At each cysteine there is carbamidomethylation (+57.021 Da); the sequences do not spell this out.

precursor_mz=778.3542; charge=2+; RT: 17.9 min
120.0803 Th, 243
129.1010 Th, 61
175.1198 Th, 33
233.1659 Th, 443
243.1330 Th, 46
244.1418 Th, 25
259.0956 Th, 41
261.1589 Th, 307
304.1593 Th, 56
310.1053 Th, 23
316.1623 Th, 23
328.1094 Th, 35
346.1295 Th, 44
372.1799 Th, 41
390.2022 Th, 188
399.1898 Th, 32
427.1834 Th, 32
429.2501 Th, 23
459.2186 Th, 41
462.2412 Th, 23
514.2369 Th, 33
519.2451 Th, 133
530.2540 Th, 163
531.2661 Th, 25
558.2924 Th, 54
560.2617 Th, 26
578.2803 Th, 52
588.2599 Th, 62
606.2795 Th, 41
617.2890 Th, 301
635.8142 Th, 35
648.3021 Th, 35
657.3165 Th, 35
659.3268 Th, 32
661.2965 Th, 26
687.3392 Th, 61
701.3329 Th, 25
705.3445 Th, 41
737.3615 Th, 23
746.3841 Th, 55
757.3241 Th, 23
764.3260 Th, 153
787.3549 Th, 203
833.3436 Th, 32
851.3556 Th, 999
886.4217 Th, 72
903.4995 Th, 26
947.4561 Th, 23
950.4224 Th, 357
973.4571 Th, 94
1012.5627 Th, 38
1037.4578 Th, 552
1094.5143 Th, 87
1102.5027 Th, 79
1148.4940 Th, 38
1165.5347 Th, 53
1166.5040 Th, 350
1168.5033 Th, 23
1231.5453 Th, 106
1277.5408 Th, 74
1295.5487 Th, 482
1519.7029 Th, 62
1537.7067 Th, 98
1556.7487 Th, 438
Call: FLEESVSM[Oxidation]SPEER, 99%
PTMs: oxidation on M8 | Matched intensity: 77% | Bond coverage: 10 of 12 | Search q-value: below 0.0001 | Protein match: Ubiquitin carboxyl-terminal hydrolase isozyme L3 (UCHL3, P15374) | Protein positions: 122-134 | Species: Homo sapiens | Precursor neutral mass: 1554.694 Da
Peak identities: 120.0803 [F immonium], 175.1198 [y1], 233.1659 [a2], 243.1330 [internal LE], 261.1589 [b2], 304.1593 [y2], 390.2022 [b3], 519.2451 [b4], 530.2540 [y4], 578.2803 [a5], 588.2599 [b5-H2O], 606.2795 [b5], 617.2890 [y5], 687.3392 [b6-H2O], 705.3445 [b6], 764.3260 [y6], 787.3549 [y7-CH4SO], 833.3436 [y7-H2O], 851.3556 [y7], 886.4217 [y8-CH4SO], 950.4224 [y8], 973.4571 [y9-CH4SO], 1037.4578 [y9], 1102.5027 [y10-CH4SO], 1148.4940 [y10-H2O], 1166.5040 [y10], 1231.5453 [y11-CH4SO], 1277.5408 [y11-H2O], 1295.5487 [y11]

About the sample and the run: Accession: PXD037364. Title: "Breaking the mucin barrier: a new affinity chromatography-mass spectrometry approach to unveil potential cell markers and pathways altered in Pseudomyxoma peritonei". The study covers Homo sapiens and Trypanosoma cruzi cruzi. Digestion of the proteins employed trypsin. These spectra were measured on TripleTOF 6600.